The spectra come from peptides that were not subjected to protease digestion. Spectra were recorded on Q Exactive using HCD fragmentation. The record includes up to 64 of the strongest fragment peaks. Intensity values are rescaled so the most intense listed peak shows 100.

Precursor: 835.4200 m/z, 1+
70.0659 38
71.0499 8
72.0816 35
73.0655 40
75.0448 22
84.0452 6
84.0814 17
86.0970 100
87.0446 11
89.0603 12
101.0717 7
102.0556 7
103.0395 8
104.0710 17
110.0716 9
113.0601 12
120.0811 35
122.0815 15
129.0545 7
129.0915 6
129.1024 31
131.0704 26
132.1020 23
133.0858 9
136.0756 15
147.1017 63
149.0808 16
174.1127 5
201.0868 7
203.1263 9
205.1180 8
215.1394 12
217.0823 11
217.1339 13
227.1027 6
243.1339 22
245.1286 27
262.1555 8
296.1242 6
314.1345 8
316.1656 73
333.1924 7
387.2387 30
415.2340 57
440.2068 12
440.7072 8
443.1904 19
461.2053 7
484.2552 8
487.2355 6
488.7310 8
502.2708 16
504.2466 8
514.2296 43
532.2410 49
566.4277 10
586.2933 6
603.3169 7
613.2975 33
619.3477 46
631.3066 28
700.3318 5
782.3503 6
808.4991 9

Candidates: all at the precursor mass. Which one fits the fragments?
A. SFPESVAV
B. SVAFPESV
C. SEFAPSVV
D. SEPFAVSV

D = SEPFAVSV. Matched b and y ions stand at 1 for A, 3 for B, 3 for C and 7 for D.

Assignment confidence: 99%
Peak annotations: immonium P 70.0659 | immonium V 72.0816 | immonium E-H2O 84.0452 | immonium E 102.0556 | immonium F 120.0811 | y2 205.1180 | b2 217.0823 | b3 314.1345 | int. PFA 316.1656 | int. PFAV 415.2340 | b4-H2O 443.1904 | b4 461.2053 | int. PFAVS 502.2708 | a5 504.2466 | b5-H2O 514.2296 | b5 532.2410 | a6 603.3169 | b6-H2O 613.2975 | y6 619.3477 | b6 631.3066 | b7-H2O 700.3318